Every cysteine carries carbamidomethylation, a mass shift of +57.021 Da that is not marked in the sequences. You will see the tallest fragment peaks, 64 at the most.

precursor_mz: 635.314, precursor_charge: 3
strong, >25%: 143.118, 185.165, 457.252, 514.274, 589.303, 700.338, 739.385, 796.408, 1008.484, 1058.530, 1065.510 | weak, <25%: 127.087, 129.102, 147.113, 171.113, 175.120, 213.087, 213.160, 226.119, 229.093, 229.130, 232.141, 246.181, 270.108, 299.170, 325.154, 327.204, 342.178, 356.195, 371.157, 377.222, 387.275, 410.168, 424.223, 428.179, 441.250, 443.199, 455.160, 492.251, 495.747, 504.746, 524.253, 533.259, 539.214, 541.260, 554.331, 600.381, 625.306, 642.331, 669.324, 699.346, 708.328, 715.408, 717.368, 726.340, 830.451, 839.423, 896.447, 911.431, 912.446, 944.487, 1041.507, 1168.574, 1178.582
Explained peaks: {"175.120": "y1", "232.141": "y2", "457.252": "y4", "229.130": "y4²⁺", "514.274": "y5", "642.331": "y6", "739.385": "y7", "796.408": "y8", "911.431": "y9", "1008.484": "y10", "504.746": "y10²⁺", "1065.510": "y11", "533.259": "y11²⁺", "1178.582": "y12", "171.113": "b2", "299.170": "b3", "356.195": "b4", "726.340": "b8", "839.423": "b9", "896.447": "b10", "625.306": "y6-NH3", "495.747": "y10-H2O²⁺", "524.253": "y11-H2O²⁺", "708.328": "b8-H2O", "143.118": "a2", "213.087": "internal-PD", "226.119": "internal-PQ", "270.108": "internal-GPD", "371.157": "internal-PTGD", "541.260": "internal-PTGDLG"}
Proposed peptide: GIQGPTGDLGPDGPQGPQGR (99%)
Matched intensity: 54%; Bonds covered: 14 of 19; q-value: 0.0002; Protein match: Collagen alpha-1(IV) chain (LOC113501211, A0A7E5WD26); Residues: 865-884; Species: Trichoplusia ni

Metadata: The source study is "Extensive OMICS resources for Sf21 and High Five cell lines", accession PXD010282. Species listed for the study: Spodoptera frugiperda and Trichoplusia ni. Experimental condition: strain: High Five; material: cells; extract: tryptic peptides, high pH reversed-phase prefractionated; method: MaxQuant Andromeda peak list, HCD FTMS. The peptides result from digestion with trypsin. Charge deconvolution was applied to those fragments whose charge was readable.